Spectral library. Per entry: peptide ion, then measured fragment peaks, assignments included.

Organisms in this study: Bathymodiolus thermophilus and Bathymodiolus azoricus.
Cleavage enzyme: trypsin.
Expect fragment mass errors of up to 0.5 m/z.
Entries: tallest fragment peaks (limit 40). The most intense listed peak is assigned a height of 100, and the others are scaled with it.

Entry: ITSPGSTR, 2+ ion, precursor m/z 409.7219
142.2, 9
152.2, 2
173.1, 2
187.2, 13 (a2)
197.3, 3 (b2-H2O)
215.2, 30 (b2)
259.2, 3
274.3, 2 (a3)
277.3, 3
284.3, 18 (b3-H2O)
285.3, 6
293.9, 100 (y6-H2O^2)
302.7, 27 (y6^2)
303.3, 4
338.4, 4
379.1, 7
381.6, 2
391.9, 84
392.7, 3
397.2, 2
397.9, 2
398.7, 2
399.7, 3
400.9, 76 (parent-H2O^2)
403.3, 3 (y4-NH3)
421.5, 2
480.3, 2
503.9, 2
517.4, 39 (y5)
518.4, 8 (y5 iso1)
520.3, 2
539.8, 2
586.4, 4 (y6-H2O)
604.3, 79 (y6)
605.4, 16 (y6 iso1)
633.4, 8
634.4, 2
646.3, 5
705.5, 3 (y7)
706.4, 2
Estimated probability: 0.95

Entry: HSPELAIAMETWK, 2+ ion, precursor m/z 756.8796
225.2, 3 (b2)
327.3, 2
408.3, 1
434.4, 1
511.3, 2
539.4, 1
560.3, 3
563.4, 1
610.4, 2
617.3, 1
628.4, 2
635.3, 2 (b6)
645.0, 1
657.4, 2
688.7, 3 (y12^2)
694.5, 2
730.3, 2
733.2, 1
738.4, 6
739.5, 5
748.1, 100 (parent-H2O^2)
749.0, 3
765.5, 2
810.7, 3
811.5, 2
860.1, 3
878.5, 3 (y7)
879.6, 1 (y7 iso1)
909.5, 1
949.5, 2 (y8)
950.5, 3 (b9)
999.2, 2
1062.5, 2
1079.5, 1 (b10)
1288.6, 29 (y11)
1289.6, 15 (y11 iso1)
1375.8, 3 (y12)
1376.8, 2 (y12 iso1)
1385.7, 1
1386.8, 1
Estimated probability: 0.99

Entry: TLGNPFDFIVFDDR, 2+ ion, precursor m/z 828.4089
290.3, 8 (y2)
386.4, 12 (b4)
405.3, 7 (y3)
552.3, 33 (y4)
553.3, 5 (y4 iso1)
613.4, 4 (b6-NH3)
636.0, 35 (y10^2)
651.4, 36 (y5)
652.4, 9 (y5 iso1)
693.1, 9 (y11^2)
721.6, 11 (y12^2)
728.4, 7 (b7-NH3)
745.5, 10 (b7)
764.5, 21 (y6)
765.5, 6 (y6 iso1)
810.8, 6
819.8, 6
874.5, 5 (b8-H2O)
875.5, 8 (b8-NH3)
892.5, 6 (b8)
911.6, 28 (y7)
912.5, 9 (y7 iso1)
987.5, 6 (b9-H2O)
988.5, 10 (b9-NH3)
1005.5, 9 (b9)
1006.5, 4 (b9 iso1)
1026.6, 19 (y8)
1027.5, 8 (y8 iso1)
1086.6, 6 (b10-H2O)
1087.6, 6 (b10-NH3)
1104.6, 9 (b10)
1105.7, 4 (b10 iso1)
1173.6, 8 (y9)
1174.6, 4 (y9 iso1)
1252.7, 4 (y10-H2O)
1270.7, 100 (y10)
1271.7, 54 (y10 iso1)
1366.7, 4
1441.7, 17 (y12)
1442.7, 14 (y12 iso1)
Estimated probability: 0.99

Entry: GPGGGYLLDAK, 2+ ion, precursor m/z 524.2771
201.2, 13 (y2-NH3)
218.2, 48 (y2)
326.3, 15 (b5)
333.3, 32 (y3)
369.4, 13
438.5, 10
446.4, 24 (y4)
447.3, 10
471.3, 14 (b6-H2O)
489.2, 22 (b6)
496.0, 64 (y10^2)
506.6, 18
507.3, 10
512.2, 11
515.2, 94 (parent-H2O^2)
515.9, 46
559.4, 36 (y5)
560.5, 10 (y5 iso1)
584.4, 9 (b7-H2O)
602.3, 11 (b7)
613.7, 15
661.2, 10
670.6, 18
697.4, 11 (b8-H2O)
715.4, 20 (b8)
722.5, 28 (y6)
776.4, 10
779.5, 31 (y7)
780.5, 9 (y7 iso1)
812.5, 10 (b9-H2O)
830.5, 100 (b9)
831.5, 26 (b9 iso1)
836.6, 28 (y8)
837.5, 10 (y8 iso1)
845.4, 31
846.5, 17
847.5, 17
893.5, 93 (y9)
894.5, 36 (y9 iso1)
901.5, 9 (b10)
Estimated probability: 0.99